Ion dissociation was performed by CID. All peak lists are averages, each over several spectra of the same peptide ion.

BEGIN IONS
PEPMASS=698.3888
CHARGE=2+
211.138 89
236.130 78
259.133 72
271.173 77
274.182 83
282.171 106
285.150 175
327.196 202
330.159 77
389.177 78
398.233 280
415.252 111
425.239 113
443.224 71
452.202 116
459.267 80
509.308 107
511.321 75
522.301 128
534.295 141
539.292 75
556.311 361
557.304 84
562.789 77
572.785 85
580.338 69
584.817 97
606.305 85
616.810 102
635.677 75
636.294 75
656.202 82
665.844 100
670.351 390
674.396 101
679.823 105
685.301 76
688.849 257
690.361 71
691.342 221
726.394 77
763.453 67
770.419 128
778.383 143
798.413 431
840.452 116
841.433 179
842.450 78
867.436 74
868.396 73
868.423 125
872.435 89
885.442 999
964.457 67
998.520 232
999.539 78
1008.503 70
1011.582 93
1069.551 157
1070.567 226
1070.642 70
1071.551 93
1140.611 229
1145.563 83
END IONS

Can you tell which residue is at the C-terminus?
Arginine, symbol R.

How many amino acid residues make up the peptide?
It contains 14 residues.

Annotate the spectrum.
- 885.442: y8
- 798.413: y7
- 670.351: y6
- 556.311: y5
- 398.233: b5
- 998.520: y9
- 1140.611: y11
- 327.196: b4
- 285.150: int GQV
- 1069.551: y10
- 868.423: y8-NH3
- 840.452: b9
- 274.182: y2
- 459.267: y4
- 999.539: y9 M+1
- 726.394: b8
- 511.321: b6
- 539.292: y5-NH3
- 867.436: y8-H2O
- 443.224: y8++
- 580.338: b7-H2O

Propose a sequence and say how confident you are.
1) AALAALSQNPGQVR [0.99]

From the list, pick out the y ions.
y2, y4, y5, y6, y7, y8, y9, y10 and y11.

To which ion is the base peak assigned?
m/z 885.442 = y8; the last 8 residues (SQNPGQVR), charge 1+.